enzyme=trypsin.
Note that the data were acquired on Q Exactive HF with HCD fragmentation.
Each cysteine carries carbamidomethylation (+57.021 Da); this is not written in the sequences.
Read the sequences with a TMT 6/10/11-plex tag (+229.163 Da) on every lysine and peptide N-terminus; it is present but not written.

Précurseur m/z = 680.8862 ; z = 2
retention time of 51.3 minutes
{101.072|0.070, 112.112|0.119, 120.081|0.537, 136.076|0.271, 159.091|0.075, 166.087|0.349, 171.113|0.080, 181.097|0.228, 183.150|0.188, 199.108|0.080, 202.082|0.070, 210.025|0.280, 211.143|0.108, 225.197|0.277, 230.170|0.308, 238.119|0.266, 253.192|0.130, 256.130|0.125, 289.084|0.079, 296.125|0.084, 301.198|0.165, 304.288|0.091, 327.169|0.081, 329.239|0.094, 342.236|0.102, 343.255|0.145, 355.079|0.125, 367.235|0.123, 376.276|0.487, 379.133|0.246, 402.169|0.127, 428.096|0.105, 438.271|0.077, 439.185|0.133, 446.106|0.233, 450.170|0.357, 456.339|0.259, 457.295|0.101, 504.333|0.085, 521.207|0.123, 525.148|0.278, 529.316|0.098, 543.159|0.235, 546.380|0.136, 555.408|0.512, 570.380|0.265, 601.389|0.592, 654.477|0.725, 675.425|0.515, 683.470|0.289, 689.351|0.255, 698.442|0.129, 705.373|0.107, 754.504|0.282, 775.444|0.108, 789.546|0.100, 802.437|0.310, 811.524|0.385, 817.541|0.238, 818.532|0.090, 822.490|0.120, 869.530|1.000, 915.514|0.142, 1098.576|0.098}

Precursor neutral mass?
1359.758 Da = 2 × (m/z − 1.00728).

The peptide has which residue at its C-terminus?
Residue: phenylalanine (F).

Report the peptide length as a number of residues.
Length: 11 residues.

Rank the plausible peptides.
VQLLADPTGAF (very high, 99%)

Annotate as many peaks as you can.
| m/z | ion |
|---|---|
| 101.072 | Imm-Q |
| 120.081 | Imm-F |
| 166.087 | y(1) |
| 230.170 | intact tag |
| 238.119 | internal-PTG-H2O |
| 256.130 | internal-PTG |
| 327.169 | internal-PTGA |
| 329.239 | b(1) |
| 457.295 | b(2) |
| 570.380 | b(3) |
| 683.470 | b(4) |
| 754.504 | b(5) |
| 869.530 | b(6) |